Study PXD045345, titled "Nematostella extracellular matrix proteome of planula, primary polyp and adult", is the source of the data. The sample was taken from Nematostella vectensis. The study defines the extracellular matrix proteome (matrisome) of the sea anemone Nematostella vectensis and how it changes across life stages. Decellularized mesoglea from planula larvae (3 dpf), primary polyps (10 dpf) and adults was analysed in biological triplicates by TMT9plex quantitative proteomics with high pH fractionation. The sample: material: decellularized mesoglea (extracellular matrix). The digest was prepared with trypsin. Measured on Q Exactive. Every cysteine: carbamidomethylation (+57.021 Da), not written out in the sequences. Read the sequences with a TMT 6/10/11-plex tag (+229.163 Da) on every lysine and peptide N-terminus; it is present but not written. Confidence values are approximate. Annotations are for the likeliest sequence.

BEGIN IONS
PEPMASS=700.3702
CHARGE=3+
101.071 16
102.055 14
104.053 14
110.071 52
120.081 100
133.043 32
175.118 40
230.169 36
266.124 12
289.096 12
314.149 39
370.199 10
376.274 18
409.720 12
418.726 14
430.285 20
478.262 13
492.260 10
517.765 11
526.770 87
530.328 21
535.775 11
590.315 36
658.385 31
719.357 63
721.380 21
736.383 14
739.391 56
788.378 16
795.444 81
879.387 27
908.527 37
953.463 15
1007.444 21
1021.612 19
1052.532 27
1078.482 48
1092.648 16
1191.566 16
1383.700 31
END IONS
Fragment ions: y1 +R at 175.118, y4 +LIE at 530.328, y5 +Q at 658.385, y6 +H at 795.444, y7 +L at 908.527, y8 +L at 1021.612, y9 +A at 1092.648, b2 +SL at 430.285, b3 +C at 590.315, b4 +E at 719.357, b5 +C at 879.387, b6 +Q at 1007.444, b7 +A at 1078.482, b8 +L at 1191.566, int HQ at 266.124, int CQ at 289.096, immonium Q at 101.071, immonium E at 102.055, immonium H at 110.071, immonium C(cam) at 133.043, whole tag at 230.169
ID: SLCECQALLHQLIER
P(correct): 99%
Close rivals: n/a
Mods: only the fixed ones
Mass error: +1.0 ppm
Bond coverage: 11 of 14
Protein match: Tumor necrosis factor alpha-induced protein 8-like protein (NEMVEDRAFT_v1g189527, A7SGA8)
Residues: 121-135
Measured neutral mass: 2098.089 Da
Order taken from the database: S1-L2, L12-E14